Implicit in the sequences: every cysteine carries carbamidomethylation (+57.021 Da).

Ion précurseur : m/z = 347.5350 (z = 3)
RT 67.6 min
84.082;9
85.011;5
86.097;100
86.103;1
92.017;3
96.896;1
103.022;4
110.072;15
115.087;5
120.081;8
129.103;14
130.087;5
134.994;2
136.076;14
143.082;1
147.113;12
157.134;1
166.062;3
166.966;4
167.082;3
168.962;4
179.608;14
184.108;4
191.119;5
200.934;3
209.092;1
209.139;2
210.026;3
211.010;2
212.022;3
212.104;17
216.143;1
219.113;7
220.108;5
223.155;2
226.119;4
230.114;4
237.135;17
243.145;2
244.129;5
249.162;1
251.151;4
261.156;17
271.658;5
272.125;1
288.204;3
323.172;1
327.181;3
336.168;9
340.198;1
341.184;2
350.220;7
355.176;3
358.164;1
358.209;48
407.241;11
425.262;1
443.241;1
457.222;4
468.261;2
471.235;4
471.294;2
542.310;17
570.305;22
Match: VHIGYLPNK [secure]
Chemical formula: C49H77N13O12; Intensity explained: 75%; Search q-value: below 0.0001; Protein match: GTP cyclohydrolase 1 (Gch1, Q05915); Position in protein: 143-151; Neutral mass: 1039.583 Da; Order not fixed by the main ion series: V1-H2
Peak identities:
imm. K-NH3	84.082
imm. L/I	86.097
imm. H	110.072
y1-H2O	129.103
y1-NH3	130.087
imm. Y	136.076
y1	147.113
y3++	179.608
int(PN-CO)	184.108
a2	209.139
int(PN)	212.104
int(HI-CO)	223.155
b2	237.135
y2-H2O	243.145
y2-NH3	244.129
int(HI)	251.151
y2	261.156
y3-H2O	340.198
y3-NH3	341.184
b3	350.220
y3	358.209
b4	407.241
int(HIGY)	471.235
y4	471.294
a5	542.310
b5	570.305

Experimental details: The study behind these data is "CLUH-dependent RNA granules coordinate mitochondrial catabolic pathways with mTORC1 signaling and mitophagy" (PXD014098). The sample is from Mus musculus. The study asks how the mRNA-binding protein CLUH organises mitochondrial metabolism in liver cells in response to nutrients. Label-free proteomics compared primary hepatocytes from liver-specific Cluh knockout mice and wild-type littermates, under basal glucose-rich medium and after 2 h of HBSS starvation. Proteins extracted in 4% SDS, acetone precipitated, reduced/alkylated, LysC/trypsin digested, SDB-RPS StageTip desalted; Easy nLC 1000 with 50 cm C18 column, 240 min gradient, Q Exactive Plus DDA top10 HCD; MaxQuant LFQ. Sample details: material: primary hepatocytes; genotype: liver-specific Cluh knockout. Proteolytic enzyme: trypsin. MS2 fragmentation method: HCD.